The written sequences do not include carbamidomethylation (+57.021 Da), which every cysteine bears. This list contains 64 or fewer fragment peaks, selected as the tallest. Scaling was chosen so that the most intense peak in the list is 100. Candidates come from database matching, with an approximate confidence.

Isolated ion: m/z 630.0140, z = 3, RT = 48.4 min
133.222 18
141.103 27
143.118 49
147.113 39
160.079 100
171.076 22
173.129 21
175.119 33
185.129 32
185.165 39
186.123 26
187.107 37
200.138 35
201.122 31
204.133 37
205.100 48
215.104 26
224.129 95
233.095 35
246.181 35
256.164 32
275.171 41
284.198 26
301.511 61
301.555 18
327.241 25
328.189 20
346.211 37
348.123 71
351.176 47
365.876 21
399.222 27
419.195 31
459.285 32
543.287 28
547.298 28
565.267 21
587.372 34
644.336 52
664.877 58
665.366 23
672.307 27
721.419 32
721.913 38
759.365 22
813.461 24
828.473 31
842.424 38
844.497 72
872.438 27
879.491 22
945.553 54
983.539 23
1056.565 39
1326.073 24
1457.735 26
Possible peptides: {"MTDVIAAVDKAKADIAAGK": 0.99}
Molecular formula: C81H142N22O27S | Calculated monoisotopic mass: 1887.0135 Da | Matched intensity: 34%
Fragment matches:
147.113 → y1
186.123 → y2-H2O
187.107 → y2-NH3
204.133 → y2
205.100 → a2
233.095 → b2
256.164 → int. IAA
275.171 → y3
284.198 → int. VIA
346.211 → y4
348.123 → b3
399.222 → int. DVIA
459.285 → y5
664.877 → y14++
721.419 → y15++
828.473 → y17++
844.497 → y9

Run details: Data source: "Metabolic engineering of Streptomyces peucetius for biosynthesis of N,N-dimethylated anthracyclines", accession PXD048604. The sample was obtained from Streptomyces peucetius subsp. caesius. Cleaved with trypsin. Instrument: Q Exactive HF, HCD.